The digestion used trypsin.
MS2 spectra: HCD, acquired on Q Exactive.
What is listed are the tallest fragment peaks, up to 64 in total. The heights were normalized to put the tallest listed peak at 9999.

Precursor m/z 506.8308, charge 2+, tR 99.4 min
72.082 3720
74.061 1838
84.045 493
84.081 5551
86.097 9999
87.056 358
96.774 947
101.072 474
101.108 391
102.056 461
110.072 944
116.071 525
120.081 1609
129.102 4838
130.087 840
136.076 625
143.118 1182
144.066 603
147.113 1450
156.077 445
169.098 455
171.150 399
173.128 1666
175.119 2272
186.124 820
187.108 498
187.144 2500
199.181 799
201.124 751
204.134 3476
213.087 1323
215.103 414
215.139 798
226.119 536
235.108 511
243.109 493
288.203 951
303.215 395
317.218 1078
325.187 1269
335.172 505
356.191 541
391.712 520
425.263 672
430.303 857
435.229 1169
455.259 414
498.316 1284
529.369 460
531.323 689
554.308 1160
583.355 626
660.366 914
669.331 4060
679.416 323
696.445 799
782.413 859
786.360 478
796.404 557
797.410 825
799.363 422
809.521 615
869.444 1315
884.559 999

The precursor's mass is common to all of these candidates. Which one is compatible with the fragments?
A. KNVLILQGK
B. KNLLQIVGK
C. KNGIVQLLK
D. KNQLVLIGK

D; KNQLVLIGK.

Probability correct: 99%
Peak annotations:
mz,ion
72.082,imm(V)
84.045,imm(Q-NH3)
84.081,imm(K-NH3)
86.097,imm(L/I)
87.056,imm(N)
101.072,imm(Q)
101.108,a1
129.102,y1-H2O
130.087,y1-NH3
147.113,y1
186.124,y2-H2O
187.108,y2-NH3
204.134,y2
226.119,b2-NH3
317.218,y3
356.191,int(NQL)
425.263,b8-NH3^2
430.303,y4
455.259,int(NQLV)
498.316,prec-NH3^2
529.369,y5
583.355,b5
679.416,b6-NH3
696.445,b6
809.521,b7
884.559,y8